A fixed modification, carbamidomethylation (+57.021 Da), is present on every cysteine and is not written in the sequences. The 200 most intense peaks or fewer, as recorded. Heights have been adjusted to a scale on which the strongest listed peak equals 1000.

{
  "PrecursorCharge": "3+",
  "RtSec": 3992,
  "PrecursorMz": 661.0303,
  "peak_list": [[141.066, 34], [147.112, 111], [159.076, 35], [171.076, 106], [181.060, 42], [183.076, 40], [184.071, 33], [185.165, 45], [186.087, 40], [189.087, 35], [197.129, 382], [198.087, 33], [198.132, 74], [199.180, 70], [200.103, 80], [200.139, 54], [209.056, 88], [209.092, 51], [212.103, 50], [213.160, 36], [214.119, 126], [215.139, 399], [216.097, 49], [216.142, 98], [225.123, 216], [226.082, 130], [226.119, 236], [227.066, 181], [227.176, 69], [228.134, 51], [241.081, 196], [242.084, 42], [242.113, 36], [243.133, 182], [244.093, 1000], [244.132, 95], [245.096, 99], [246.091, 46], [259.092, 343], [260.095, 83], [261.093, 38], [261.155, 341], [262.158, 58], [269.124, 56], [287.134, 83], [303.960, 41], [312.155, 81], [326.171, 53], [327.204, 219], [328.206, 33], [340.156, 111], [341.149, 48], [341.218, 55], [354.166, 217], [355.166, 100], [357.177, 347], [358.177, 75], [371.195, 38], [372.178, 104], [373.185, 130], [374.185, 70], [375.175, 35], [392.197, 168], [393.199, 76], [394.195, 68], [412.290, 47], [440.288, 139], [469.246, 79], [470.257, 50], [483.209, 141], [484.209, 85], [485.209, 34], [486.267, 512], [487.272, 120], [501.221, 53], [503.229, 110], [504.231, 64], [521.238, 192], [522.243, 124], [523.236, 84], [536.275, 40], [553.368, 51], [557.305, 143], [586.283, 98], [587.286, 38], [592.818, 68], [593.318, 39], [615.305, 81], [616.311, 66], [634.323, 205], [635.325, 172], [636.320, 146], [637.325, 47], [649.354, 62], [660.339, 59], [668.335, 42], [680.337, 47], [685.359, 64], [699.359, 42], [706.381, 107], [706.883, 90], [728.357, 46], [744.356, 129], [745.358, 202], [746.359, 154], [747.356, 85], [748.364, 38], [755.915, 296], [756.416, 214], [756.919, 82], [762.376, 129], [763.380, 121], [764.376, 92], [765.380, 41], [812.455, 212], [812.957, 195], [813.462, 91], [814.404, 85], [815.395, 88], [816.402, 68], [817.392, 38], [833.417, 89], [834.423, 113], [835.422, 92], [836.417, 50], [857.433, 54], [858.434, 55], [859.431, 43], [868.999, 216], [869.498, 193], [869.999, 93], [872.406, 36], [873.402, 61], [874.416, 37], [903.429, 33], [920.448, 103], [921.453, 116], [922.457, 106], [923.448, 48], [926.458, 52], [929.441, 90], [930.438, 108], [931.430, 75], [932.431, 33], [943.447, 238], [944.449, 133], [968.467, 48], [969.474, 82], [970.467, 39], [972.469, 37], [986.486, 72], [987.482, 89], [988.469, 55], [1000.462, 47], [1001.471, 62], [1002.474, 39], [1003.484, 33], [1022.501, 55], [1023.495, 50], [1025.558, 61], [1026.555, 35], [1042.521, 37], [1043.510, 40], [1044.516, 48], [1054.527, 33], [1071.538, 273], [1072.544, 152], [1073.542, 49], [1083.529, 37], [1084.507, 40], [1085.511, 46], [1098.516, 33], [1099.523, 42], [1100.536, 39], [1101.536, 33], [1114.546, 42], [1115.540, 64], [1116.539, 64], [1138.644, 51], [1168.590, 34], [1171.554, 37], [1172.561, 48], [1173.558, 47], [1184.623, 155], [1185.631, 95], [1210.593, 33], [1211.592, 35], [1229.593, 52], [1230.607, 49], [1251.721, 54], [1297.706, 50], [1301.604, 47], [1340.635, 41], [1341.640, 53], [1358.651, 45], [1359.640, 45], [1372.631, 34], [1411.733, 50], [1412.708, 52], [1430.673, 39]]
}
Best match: DQLIVNLLKEEQAPQNK as its M+1 isotope - 90%
Identified fragments:
147.112: y1
216.097: a2
226.082: b2-H2O
227.066: b2-NH3
244.093: b2
244.132: y2-NH3
245.096: b2 isotope
261.155: y2
262.158: y2 isotope
327.204: int(IVN)
328.206: int(IVN) isotope
341.218: int(NLL)
357.177: b3
358.177: b3 isotope
440.288: int(LIVN)
469.246: y4-NH3
470.257: b4
486.267: y4
487.272: y4 isotope
536.275: y9²⁺
557.305: y5
592.818: y10²⁺
593.318: y10²⁺ isotope
649.354: y11²⁺
668.335: y6-NH3
685.359: y6
706.381: y12²⁺
706.883: y12²⁺ isotope
755.915: y13²⁺
756.416: y13²⁺ isotope
756.919: y13²⁺ 2nd isotope
812.455: y14²⁺
812.957: y14²⁺ isotope
813.462: y14²⁺ 2nd isotope
814.404: y7
868.999: y15²⁺
869.498: y15²⁺ isotope
869.999: y15²⁺ 2nd isotope
943.447: y8
944.449: y8 isotope
1054.527: y9-NH3
1071.538: y9
1072.544: y9 isotope
1073.542: y9 2nd isotope
1184.623: y10
1185.631: y10 isotope
1297.706: y11

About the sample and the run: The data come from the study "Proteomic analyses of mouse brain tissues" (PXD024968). Organism(s): Mus musculus. Protein cleavage by trypsin. Fragment spectra were generated by HCD and measured on Q Exactive HF.